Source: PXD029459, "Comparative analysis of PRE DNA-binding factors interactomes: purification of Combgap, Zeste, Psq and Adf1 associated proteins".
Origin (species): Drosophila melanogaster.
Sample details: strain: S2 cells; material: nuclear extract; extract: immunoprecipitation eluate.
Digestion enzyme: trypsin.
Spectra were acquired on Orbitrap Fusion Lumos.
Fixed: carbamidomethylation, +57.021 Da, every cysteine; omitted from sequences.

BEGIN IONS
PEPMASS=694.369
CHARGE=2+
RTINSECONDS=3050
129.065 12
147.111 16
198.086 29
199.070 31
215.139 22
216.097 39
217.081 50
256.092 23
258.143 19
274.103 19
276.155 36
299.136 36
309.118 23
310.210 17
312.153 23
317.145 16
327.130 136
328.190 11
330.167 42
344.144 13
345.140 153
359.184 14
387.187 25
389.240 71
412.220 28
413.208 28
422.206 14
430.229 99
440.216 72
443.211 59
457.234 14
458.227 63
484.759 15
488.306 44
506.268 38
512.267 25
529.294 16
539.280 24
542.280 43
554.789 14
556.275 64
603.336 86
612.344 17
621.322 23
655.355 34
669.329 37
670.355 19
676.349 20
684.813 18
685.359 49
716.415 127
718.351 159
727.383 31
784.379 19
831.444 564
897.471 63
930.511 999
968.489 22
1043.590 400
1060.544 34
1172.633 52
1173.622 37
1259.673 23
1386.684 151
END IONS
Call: AGSEIVDIDVIEK (99%)
Modifications: none
Molecular formula: C60H102N14O23
Calculated mass: 1386.7242 Da
Bond coverage: 11 of 12
Neutral mass: 1386.723 Da
Residues the ladder does not order: A1-G2
Peak assignments: y8 (930.51), y7 (831.44), y9 (1043.59), b4 (345.14), b4-H2O (327.13), y6 (716.42), a5 (430.23), y5 (603.34), b5-H2O (440.22), y3 (389.24), b5 (458.23), VDID internal (443.21), y10 (1172.63), SE internal (217.08), prec-H2O(2+) (685.36), y4 (488.31), SEI internal (330.17), b3 (216.10), y2 (276.16), SE-H2O internal (199.07), b3-H2O (198.09), GSEI internal (387.19), b6-H2O (539.28), SEI-H2O internal (312.15), y11 (1259.67), GSE-H2O internal (256.09), y2-H2O (258.14), GSE internal (274.10), a4 (317.15), y1 (147.11), DID internal (344.14), b2 (129.07)